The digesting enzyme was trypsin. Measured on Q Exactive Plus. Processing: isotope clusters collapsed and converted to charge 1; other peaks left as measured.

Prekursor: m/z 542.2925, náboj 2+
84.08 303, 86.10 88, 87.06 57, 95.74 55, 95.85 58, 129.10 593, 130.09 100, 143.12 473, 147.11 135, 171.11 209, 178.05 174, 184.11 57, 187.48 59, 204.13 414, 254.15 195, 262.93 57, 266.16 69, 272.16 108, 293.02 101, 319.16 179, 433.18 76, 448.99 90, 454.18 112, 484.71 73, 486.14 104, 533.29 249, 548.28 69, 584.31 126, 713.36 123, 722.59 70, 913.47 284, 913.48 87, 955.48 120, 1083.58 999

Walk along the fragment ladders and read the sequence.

Taking the precursor at m/z 542.2925 with its charge of 2+, we get a neutral mass of 1082.570 Da.

y series from the C-terminal end, starting value H2O + H+ (19.018):
y1 147.11: +128.09 = K
y2 204.13: +57.02 = G
y3 319.16: +115.03 = tentatively D
y5 584.31: +265.15 = possibly H + K (order not shown)
y6 713.36: +129.05 = E
y8 913.47: +200.11 = possibly L/I + S, or T + V (order not shown)
End of the y ladder to MH+: 170.11 = possibly A + V, or G + L/I (order not shown)

The b ions, taken from the N-terminus, build up from a proton (1.007):
b2 171.11: +170.10 = possibly A + V, or G + L/I (order not shown)
b3 272.16: +101.05 = T

Joining the ladders at b 272.16 and y 713.36: 99.06 = V

The steps fix [170.10 Da]TVE[265.15 Da][115.03 Da]GK, where a mass stands for residues that they leave open.

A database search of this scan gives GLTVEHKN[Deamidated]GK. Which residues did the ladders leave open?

GL accounts for the 170.10 gap (calc. 170.106).
HK accounts for the 265.15 gap (calc. 265.154).
N[Deamidated] accounts for the 115.03 gap (calc. 115.027).
Total: 1082.572 Da calculated, 1082.570 Da from the precursor.

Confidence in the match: near certain
Fragment ions: imm. K-NH3 (84.08), imm. L/I (86.10), y(1)-H2O (129.10), y(1)-NH3 (130.09), a(2) (143.12), y(1) (147.11), b(2) (171.11), y(2) (204.13), b(3)-H2O (254.15), internal HK (266.16), b(3) (272.16), y(3) (319.16), parent-H2O++ (533.29), y(5) (584.31), y(6) (713.36), y(8) (913.47), parent (1083.58)